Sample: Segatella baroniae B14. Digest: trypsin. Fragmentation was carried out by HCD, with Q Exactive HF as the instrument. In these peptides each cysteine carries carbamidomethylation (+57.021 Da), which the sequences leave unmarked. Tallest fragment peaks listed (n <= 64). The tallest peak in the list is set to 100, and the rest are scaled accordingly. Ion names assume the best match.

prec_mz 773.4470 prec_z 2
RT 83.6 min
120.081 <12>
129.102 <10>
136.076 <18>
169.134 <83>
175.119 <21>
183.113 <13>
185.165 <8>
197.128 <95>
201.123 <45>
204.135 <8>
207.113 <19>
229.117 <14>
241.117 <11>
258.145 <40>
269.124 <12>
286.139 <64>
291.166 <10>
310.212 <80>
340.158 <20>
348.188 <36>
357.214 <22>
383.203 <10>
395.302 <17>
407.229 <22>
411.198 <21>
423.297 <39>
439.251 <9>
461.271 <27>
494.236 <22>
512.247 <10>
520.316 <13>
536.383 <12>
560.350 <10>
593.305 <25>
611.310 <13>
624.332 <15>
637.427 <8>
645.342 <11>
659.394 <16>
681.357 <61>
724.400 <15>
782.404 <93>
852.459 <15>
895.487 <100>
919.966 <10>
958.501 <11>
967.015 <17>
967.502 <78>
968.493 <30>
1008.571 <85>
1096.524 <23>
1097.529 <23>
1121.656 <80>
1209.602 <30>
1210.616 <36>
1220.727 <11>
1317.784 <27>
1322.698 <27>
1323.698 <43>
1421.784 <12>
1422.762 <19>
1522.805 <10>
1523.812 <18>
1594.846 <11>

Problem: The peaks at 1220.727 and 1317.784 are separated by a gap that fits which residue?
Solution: The step is 97.057; proline (P) has residue mass 97.053 and matches it.

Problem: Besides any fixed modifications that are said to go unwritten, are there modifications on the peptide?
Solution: No.

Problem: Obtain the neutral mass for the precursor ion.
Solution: First m/z − 1.00728, then × 2: 1544.879 Da.

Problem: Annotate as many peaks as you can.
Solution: 129.102 y(1)-H2O; 136.076 immonium Y; 201.123 a(2); 204.135 y(2); 229.117 b(2); 258.145 int LGS; 291.166 y(3); 310.212 int PVL; 348.188 y(4); 407.229 b(4)-H2O; 423.297 int PVLL; 461.271 y(5); 520.316 b(5)-H2O; 536.383 int PVLLL; 624.332 y(6); 637.427 int PVLLLT; 659.394 y(13)++; 681.357 y(7); 782.404 y(8); 895.487 y(9); 1008.571 y(10); 1121.656 y(11); 1220.727 y(12); 1317.784 y(13)

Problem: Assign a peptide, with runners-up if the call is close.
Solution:
- EVPVLLLTGYLGSGK - very strong

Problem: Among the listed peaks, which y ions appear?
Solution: y2, y3, y4, y5, y6, y7, y8, y9, y10, y11, y12 and y13.

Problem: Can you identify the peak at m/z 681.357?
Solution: The peak at m/z 681.357 is the ion y(7), which here means the last 7 residues (GYLGSGK), charge 1+.

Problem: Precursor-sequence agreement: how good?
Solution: Computed m/z 773.4480, giving -1.3 ppm error.

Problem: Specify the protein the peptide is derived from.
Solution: Cobalamin synthesis protein/P47K family protein (PBR_1427, D8DVZ0), residues 6 to 20.